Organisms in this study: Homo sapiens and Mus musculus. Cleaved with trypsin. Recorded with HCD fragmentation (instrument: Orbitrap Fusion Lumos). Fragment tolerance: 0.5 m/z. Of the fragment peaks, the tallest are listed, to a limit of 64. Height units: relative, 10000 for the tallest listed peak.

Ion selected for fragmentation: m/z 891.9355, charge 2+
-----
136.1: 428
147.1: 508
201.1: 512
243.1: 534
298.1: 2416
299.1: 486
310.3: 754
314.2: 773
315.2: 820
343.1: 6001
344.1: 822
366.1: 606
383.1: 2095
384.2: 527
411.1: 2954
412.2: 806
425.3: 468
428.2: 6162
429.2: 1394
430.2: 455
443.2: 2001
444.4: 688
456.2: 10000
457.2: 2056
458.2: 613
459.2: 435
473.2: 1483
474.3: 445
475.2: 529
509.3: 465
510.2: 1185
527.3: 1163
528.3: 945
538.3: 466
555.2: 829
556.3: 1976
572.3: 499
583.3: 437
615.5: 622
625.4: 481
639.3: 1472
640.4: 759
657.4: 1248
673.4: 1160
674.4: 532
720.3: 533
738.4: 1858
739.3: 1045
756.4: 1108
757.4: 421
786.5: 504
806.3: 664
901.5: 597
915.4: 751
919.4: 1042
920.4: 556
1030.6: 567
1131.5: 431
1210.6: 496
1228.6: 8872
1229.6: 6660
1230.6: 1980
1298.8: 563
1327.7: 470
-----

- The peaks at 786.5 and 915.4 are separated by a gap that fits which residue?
  It works out to 128.9, which fits glutamate (E) (residue mass 129.0).

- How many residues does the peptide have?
  14 residues long.

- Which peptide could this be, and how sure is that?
  C[Nethylmaleimide]NLVPTDEITVYYK (0.99)

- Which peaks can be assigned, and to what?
  136.1 Y immonium, 147.1 y1, 201.1 a1, 310.3 y2, 315.2 a2, 343.1 b2, 428.2 a3, 456.2 b3, 457.2 b3 iso1, 473.2 y3, 474.3 y3 iso1, 527.3 a4, 538.3 b4-17, 555.2 b4, 572.3 y4, 673.4 y5, 674.4 y5 iso1, 786.5 y6, 915.4 y7, 1030.6 y8, 1131.5 y9, 1210.6 y10-18, 1228.6 y10, 1229.6 y10 iso1, 1327.7 y11

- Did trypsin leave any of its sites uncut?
  Count: 0.

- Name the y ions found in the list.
  y1, y2, y3, y4, y5, y6, y7, y8, y9, y10 and y11.

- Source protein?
  Isoleucine--tRNA ligase, cytoplasmic (IARS1, P41252, Homo sapiens), residues 1001 to 1014.